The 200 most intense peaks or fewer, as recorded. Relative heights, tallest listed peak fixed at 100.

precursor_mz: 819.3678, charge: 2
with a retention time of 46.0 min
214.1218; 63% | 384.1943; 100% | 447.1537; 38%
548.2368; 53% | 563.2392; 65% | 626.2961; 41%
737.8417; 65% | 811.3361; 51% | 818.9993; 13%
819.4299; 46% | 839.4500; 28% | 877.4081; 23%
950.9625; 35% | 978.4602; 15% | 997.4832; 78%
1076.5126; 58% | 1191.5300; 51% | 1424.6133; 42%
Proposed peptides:
- VNSFDPTSTSTYYR, very likely
Theoretical neutral mass: 1636.7369 Da
Precursor error: -9.7 ppm
Matched intensity: 24%
Bond coverage: 4 of 13
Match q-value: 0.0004
From protein: Hypothetical lipoprotein (Fjoh_1437, A5FJZ7)
Location: 151-164
Protein's organism: Flavobacterium johnsoniae
Observed mass: 1636.721 Da
Order taken from the database: V1-N2, S3-D5, S8-R14
Annotation: 877.4081 -> y7, 978.4602 -> y8, 1424.6133 -> y12, 214.1218 -> b2, 563.2392 -> b5

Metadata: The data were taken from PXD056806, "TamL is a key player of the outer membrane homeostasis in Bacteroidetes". The material is from Flavobacterium johnsoniae. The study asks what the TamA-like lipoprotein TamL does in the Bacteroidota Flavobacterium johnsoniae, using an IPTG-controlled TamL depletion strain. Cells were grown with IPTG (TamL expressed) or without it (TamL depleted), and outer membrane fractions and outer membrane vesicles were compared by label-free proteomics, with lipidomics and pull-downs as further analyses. Conditions of this sample: medium: CYE medium. The proteins underwent trypsin digestion. Spectra from timsTOF Pro.